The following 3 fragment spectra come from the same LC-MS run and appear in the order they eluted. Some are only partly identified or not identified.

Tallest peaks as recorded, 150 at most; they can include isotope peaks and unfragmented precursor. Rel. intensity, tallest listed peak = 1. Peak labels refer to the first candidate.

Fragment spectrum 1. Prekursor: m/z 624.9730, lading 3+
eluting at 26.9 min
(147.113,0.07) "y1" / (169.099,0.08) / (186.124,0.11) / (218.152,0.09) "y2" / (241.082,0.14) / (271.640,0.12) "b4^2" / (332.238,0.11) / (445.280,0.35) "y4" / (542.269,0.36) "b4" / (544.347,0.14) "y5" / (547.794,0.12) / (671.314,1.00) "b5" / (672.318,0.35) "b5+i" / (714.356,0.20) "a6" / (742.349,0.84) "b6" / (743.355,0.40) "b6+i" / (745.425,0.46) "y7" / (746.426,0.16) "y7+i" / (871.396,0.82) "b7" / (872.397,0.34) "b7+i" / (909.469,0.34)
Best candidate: [+57.0215]-RQAEEAEEQSNVNLAK
Chance of being right: 0.70

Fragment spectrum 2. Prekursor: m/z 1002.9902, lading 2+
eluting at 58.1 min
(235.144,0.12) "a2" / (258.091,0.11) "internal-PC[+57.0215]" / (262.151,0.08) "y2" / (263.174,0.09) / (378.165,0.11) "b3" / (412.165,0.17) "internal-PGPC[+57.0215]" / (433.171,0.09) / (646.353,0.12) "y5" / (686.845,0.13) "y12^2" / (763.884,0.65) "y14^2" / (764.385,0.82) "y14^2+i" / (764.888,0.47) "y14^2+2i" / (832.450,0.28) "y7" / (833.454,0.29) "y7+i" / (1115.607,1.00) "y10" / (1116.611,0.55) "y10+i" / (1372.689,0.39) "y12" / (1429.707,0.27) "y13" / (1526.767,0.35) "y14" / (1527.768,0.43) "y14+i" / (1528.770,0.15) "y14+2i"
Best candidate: VYDTPGPC[+57.0215]PSVSVK[+27.9949]EVSR
Chance of being right: 0.40

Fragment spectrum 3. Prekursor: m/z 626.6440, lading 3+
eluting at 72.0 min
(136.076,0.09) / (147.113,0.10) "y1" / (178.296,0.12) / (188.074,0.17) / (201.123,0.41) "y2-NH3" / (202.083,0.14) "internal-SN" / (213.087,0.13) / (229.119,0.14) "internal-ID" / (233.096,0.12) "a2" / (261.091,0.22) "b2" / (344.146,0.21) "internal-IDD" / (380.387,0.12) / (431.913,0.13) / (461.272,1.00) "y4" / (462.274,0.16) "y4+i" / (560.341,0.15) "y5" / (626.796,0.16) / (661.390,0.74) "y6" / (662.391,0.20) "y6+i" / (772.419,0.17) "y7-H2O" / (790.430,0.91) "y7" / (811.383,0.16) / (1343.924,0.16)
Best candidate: MEIDDLASNVETVSK[+27.9949]AK
Chance of being right: 0.40

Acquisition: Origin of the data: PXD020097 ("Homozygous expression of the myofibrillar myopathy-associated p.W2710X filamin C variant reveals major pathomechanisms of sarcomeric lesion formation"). Source organism: Mus musculus. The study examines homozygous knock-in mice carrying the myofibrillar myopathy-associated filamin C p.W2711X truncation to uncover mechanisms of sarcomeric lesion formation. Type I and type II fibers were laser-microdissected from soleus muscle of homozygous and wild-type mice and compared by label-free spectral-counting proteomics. Experimental condition: material: soleus muscle fiber sarcoplasm, laser-microdissected; extract: tryptic digest. The enzyme used for digestion was trypsin. The peptides were measured on Q Exactive.